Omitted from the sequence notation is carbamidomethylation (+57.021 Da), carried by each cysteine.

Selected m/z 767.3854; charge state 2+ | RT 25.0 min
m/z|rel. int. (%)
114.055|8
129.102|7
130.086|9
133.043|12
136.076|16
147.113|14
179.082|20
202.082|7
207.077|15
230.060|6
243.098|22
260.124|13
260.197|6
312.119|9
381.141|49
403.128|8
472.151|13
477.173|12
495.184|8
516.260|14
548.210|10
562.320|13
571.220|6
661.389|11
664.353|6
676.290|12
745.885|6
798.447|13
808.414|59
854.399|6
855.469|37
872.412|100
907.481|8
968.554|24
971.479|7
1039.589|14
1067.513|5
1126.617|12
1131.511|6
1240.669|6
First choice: [+43.0058]-YSNSALGHVNSTIK (0.90)
Modifications: carbamylation on the N-terminus
Monoisotopic mass: 1532.7583 Da
Precursor error: -1.4 ppm
Intensity explained: 40%
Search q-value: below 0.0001
Species: Mus musculus
Measured neutral mass: 1532.756 Da
Peak annotations:
m/z 147.113: y1 +K
m/z 260.197: y2 +I
m/z 562.320: y5 +NST
m/z 661.389: y6 +V
m/z 798.447: y7 +H
m/z 855.469: y8 +G
m/z 968.554: y9 +L
m/z 1039.589: y10 +A
m/z 1126.617: y11 +S
m/z 1240.669: y12 +N
m/z 664.353: y13²⁺ +S
m/z 207.077: b1 +[+43.0058]-Y
m/z 495.184: b4 +SNS
m/z 129.102: y1-H2O
m/z 130.086: y1-NH3
m/z 477.173: b4-H2O
m/z 548.210: b5-H2O
m/z 179.082: a1
m/z 136.076: immonium Y

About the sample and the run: The biological material was derived from Mus musculus. Biotinylated probe pulldowns from NIH3T3 cell lysates; on-bead reduction, alkylation and trypsin digestion; C18 stage-tip desalting; TMT6/TMT10 labelling or label-free; Orbitrap Eclipse with real-time search and Q Exactive HF. Conditions of this sample: strain: NIH3T3; material: cell lysate; extract: biotinylated 20(S)-hydroxycholesterol probe pulldown. Proteolytic enzyme: trypsin. The method of fragmentation was HCD.